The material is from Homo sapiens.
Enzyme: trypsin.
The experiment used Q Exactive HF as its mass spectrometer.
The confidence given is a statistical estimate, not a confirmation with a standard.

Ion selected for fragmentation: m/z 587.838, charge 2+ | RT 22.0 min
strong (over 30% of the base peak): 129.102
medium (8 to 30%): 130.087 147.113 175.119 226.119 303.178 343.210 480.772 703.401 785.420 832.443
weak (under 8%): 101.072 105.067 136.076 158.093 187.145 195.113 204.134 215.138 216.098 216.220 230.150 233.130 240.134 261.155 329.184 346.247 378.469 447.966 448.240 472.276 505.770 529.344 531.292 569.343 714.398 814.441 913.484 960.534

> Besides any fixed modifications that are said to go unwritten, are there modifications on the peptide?
Modifications to report: none.

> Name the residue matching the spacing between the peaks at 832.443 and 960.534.
Here the gap is 128.091, a match for lysine (K) with its residue mass of 128.095.

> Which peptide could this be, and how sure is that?
LTKELEDAKK
How sure: 99%

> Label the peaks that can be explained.
129.102 (y1-H2O); 130.087 (y1-NH3); 147.113 (y1); 187.145 (a2); 215.138 (b2); 346.247 (y3); 472.276 (b4); 480.772 (y8 2+); 505.770 (b9-H2O 2+); 531.292 (y9 2+); 703.401 (y6); 714.398 (b6); 814.441 (y7-H2O); 832.443 (y7); 960.534 (y8)

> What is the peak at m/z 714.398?
The annotation at m/z 714.398 is b6, which stands for the first 6 residues (LTKELE), charge 1+.

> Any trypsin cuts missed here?
It contains 2, located after K3 and K9.

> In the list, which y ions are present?
y1, y3, y6, y7, y8 and y9.

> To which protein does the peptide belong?
Protein diaphanous homolog 1 (DIAPH1, O60610), residues 551 to 560.